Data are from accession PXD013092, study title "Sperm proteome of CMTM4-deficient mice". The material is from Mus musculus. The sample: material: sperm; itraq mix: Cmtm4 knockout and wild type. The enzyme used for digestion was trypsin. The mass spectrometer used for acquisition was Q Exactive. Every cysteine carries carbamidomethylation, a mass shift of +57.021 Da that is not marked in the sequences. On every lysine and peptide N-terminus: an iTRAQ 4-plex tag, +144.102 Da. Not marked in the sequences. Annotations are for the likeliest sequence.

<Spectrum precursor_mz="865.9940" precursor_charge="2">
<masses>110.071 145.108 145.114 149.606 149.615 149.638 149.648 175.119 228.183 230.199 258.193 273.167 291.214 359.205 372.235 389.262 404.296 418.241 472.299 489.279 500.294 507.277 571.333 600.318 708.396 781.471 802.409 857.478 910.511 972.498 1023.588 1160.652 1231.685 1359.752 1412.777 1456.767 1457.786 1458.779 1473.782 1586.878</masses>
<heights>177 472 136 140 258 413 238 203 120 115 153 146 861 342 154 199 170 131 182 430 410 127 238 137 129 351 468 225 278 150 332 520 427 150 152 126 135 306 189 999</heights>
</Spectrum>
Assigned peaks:
| m/z | ion |
|---|---|
| 291.214 | y(1) |
| 1160.652 | y(8) |
| 145.108 | tag ion |
| 1231.685 | y(9) |
| 500.294 | b(3) |
| 1023.588 | y(7) |
| 910.511 | y(6) |
| 571.333 | b(4) |
| 857.478 | prec-NH3^2+ |
| 1473.782 | y(11) |
| 472.299 | a(3) |
| 110.071 | Imm-H |
| 404.296 | y(2) |
| 372.235 | b(2) |
| 258.193 | b(1) |
| 972.498 | b(7) |
| 1359.752 | y(10) |
| 600.318 | b(9)^2+ |
| 708.396 | b(5) |
| 1456.767 | y(11)-NH3 |
| 230.199 | a(1) |
Sequence: LNQAHLEVQQLK and a sodium ion in place of a proton (+21.982 Da), position not fixed by the fragments (very likely, 90%)
Species: Mus musculus